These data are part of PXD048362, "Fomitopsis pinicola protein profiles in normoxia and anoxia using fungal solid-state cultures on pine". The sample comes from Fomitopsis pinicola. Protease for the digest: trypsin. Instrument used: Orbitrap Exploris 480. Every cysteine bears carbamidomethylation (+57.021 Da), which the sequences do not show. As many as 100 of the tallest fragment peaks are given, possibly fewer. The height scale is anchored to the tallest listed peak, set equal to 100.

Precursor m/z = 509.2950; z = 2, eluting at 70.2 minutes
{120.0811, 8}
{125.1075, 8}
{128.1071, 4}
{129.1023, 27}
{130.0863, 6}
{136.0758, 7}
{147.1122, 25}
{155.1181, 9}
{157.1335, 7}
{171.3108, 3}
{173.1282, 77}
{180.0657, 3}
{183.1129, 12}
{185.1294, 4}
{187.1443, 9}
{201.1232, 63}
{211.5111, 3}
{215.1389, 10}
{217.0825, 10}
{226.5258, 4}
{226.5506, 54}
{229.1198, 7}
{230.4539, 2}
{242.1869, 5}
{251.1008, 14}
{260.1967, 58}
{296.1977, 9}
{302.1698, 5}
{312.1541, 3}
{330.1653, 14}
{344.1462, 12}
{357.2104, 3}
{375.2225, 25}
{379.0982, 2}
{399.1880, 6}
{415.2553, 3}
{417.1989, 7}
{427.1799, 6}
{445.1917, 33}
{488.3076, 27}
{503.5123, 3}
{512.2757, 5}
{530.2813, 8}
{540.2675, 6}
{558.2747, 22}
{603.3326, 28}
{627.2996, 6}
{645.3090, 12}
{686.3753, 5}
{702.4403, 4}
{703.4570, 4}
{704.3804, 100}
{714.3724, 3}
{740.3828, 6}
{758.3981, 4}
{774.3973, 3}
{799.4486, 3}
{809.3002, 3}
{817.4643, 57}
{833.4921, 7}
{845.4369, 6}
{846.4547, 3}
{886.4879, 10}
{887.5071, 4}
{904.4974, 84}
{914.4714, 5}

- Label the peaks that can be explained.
  y1	147.1122
y2	260.1967
y3	375.2225
y4	488.3076
y5	603.3326
y5²⁺	302.1698
y6	704.3804
y7	817.4643
y8	904.4974
b2	201.1232
b4	415.2553
b5	530.2813
b7	758.3981
y1-H2O	129.1023
y1-NH3	130.0863
y2-H2O	242.1869
y3-H2O	357.2104
y6-H2O	686.3753
y7-H2O	799.4486
y8-H2O	886.4879
b2-H2O	183.1129
b3-H2O	296.1977
b5-H2O	512.2757
b7-H2O	740.3828
a2	173.1282
int(IT-CO)	187.1443
int(IT)	215.1389
int(TD)	217.0825
int(DL)	229.1198
int(ITD-H2O)	312.1541
int(ITD)	330.1653
int(DLD)	344.1462
int(SITD)	417.1989
int(TDLD)	445.1917

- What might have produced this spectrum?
  1) LSITDLDLK | very strong

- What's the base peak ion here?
  The ion y6 accounts for m/z 704.3804: the last 6 residues (TDLDLK), charge 1+.

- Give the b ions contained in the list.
  b2, b4, b5 and b7.

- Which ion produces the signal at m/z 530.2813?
  Identity of m/z 530.2813: b5 - the first 5 residues (LSITD), charge 1+.

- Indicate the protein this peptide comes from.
  Phosphoglycerate kinase (DAEQUDRAFT_729819, A0A165NDY9, Daedalea quercina), residues 7 to 15; it is shared, with other genes numbering 1.